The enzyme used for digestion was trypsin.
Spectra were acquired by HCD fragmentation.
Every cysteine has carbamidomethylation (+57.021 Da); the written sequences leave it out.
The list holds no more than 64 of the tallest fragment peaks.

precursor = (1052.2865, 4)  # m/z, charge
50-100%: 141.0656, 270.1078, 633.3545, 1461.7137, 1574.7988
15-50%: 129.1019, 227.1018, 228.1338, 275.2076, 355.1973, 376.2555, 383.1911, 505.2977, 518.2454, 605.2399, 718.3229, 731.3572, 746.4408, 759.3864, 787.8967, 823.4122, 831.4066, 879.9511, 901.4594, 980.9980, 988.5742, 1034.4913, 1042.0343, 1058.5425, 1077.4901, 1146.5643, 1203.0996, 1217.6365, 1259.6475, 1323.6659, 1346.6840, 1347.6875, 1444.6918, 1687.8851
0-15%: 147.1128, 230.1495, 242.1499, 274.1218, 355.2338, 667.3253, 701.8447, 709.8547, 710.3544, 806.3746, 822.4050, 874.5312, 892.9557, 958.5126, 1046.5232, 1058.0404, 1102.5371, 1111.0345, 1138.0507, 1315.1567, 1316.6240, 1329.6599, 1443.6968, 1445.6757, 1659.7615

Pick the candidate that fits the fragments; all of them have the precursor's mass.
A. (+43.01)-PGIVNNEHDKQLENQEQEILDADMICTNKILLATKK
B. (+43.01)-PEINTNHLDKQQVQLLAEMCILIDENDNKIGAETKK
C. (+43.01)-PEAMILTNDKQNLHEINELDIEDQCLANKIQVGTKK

(B)
Matching b and y ions: 5 for A, 29 for B and 6 for C.

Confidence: almost certain
What each peak is: y(1) = 147.1128; y(2) = 275.2076; y(3) = 376.2555; y(4) = 505.2977; y(6) = 633.3545; y(7) = 746.4408; y(8) = 874.5312; y(9) = 988.5742; y(11) = 1217.6365; y(12) = 1346.6840; y(14) = 1574.7988; y(14)^2 = 787.8967; y(15) = 1687.8851; y(17)^2 = 980.9980; y(18)^2 = 1046.5232; y(19)^2 = 1111.0345; y(20)^2 = 1146.5643; y(21)^2 = 1203.0996; y(22)^2 = 1259.6475; y(23)^2 = 1323.6659; b(1) = 141.0656; b(2) = 270.1078; b(3) = 383.1911; b(9) = 1077.4901; b(11)^2 = 667.3253; b(12) = 1461.7137; b(12)^2 = 731.3572; b(15)^2 = 901.4594; b(18)^2 = 1058.0404; y(1)-H2O = 129.1019; y(12)-NH3 = 1329.6599; y(19)-NH3^2 = 1102.5371; y(20)-NH3^2 = 1138.0507; y(23)-NH3^2 = 1315.1567; b(11)-NH3 = 1316.6240; b(12)-H2O = 1443.6968; b(12)-NH3 = 1444.6918; b(15)-NH3^2 = 892.9557; a(3) = 355.1973; internal-IN = 228.1338; internal-TK = 230.1495; internal-QL = 242.1499; internal-CI = 274.1218; internal-QLL = 355.2338; internal-MCIL = 518.2454; b(18)^2+i = 1058.5425; y(12)+i = 1347.6875